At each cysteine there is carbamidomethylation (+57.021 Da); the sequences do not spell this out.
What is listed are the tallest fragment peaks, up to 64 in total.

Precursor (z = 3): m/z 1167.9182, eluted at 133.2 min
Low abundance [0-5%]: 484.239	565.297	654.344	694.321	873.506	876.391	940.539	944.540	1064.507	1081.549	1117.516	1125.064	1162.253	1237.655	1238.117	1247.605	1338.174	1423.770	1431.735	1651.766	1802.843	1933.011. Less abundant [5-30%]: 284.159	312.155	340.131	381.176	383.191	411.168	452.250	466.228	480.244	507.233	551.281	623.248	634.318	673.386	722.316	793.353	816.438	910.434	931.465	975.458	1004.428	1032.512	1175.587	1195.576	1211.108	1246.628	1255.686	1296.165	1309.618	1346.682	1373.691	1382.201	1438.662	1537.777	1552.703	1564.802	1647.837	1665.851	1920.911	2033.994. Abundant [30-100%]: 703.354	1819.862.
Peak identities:
y6+ 703.354
y16+ 1819.862
y9+ 1032.512
y7+ 816.438
y13+ 1552.703
b17-NH3+ 1665.851
y26++ 1382.201
b3-NH3+ 340.131
y29++ 1537.777
int. PAPD 381.176
y23++ 1246.628
b7-NH3+ 722.316
y11+ 1309.618
b6-NH3+ 623.248
y16++ 910.434
y25++ 1346.682
b4-NH3+ 411.168
int. PDV 312.155
y8+ 931.465
y10+ 1195.576
int. APDV 383.191
y4+ 507.233
y17+ 1920.911
b8-NH3+ 793.353
int. PVS 284.159
y12+ 1438.662
int. PAPDVA 551.281
b16-NH3+ 1564.802
y22++ 1211.108
y24++ 1296.165
int. PAPDV 480.244
y21++ 1175.587
y26-NH3++ 1373.691
y18+ 2033.994
y14+ 1651.766
y31+++ 1081.549
int. PDVAT 484.239
y27++ 1431.735
y23-NH3++ 1238.117
y16-NH3+ 1802.843
y25-NH3++ 1338.174
b11-NH3+ 1064.507
y20++ 1125.064
b20-NH3+ 1933.011
Peptide candidates:
- QMPAPDVATVAATSKLTPAVNENYTDIPVSNMR (high)
Molecular formula: C150H245N41O51S2 | Calculated mass: 3500.7280 Da | Precursor mass error: +1.4 ppm | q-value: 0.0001 | Measured neutral mass: 3500.733 Da

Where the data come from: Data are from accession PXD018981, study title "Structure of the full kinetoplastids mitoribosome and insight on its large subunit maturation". Species in the dataset: Leishmania tarentolae and Trypanosoma cruzi cruzi. Protein digestion was performed with trypsin. Which instrument? Q Exactive.